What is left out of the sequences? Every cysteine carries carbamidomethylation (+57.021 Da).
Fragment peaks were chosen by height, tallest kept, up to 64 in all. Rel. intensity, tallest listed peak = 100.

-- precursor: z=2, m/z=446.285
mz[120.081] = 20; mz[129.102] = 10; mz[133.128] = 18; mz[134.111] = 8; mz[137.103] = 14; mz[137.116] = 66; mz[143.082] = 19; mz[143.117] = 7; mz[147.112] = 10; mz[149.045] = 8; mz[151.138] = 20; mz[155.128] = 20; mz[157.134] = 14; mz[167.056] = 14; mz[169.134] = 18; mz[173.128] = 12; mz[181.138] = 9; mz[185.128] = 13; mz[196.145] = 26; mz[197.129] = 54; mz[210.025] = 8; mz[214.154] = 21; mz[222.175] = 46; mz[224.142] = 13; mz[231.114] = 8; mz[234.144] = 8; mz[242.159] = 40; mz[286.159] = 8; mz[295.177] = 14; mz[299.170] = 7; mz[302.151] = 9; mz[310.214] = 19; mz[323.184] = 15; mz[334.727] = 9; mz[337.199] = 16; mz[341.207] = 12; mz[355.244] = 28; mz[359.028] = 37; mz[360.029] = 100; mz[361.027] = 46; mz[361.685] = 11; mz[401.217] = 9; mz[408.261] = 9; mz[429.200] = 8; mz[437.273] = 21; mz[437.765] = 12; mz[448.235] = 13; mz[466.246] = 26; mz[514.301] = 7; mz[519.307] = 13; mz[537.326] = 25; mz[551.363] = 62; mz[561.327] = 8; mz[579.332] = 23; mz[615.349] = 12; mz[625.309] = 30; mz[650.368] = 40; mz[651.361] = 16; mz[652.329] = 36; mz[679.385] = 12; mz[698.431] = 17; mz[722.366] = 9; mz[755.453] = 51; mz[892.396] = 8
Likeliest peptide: K(+8.01)GFPVLSK(+8.01)
Match confidence: confident
Also possible: nothing close
Modified residues: a heavy SILAC label on K1 and a heavy SILAC label on K8
Chemical formula: C30[13C]12H70N6[15N]4O10
Bond coverage: 6 of 7
Protein match: Protein arginine N-methyltransferase 5 (PRMT5, O14744)
Neutral mass: 890.555 Da
Residues whose order the peaks leave open: P4-V5
Peak labels:
120.081 → Imm-F
137.116 → y1-H2O
155.128 → y1
242.159 → y2
302.151 → internal GFP
310.214 → internal PVL
341.207 → b3
355.244 → y3
401.217 → internal GFPV
437.273 → precursor-H2O++
437.765 → precursor-NH3++
537.326 → b5
551.363 → y5
698.431 → y6
755.453 → y7

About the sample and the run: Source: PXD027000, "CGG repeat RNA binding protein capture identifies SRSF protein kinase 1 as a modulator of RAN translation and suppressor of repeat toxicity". Sampled organism(s): Homo sapiens. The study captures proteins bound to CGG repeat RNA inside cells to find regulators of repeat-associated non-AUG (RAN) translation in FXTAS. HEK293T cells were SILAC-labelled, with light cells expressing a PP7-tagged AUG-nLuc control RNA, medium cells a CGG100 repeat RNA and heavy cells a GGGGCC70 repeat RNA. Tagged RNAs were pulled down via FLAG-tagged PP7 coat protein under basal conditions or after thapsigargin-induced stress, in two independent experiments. Sample conditions: strain: HEK293T; material: cells; extract: FLAG pull-down of PP7-tagged RNA. The protease here was trypsin. Setup: Orbitrap Fusion, HCD.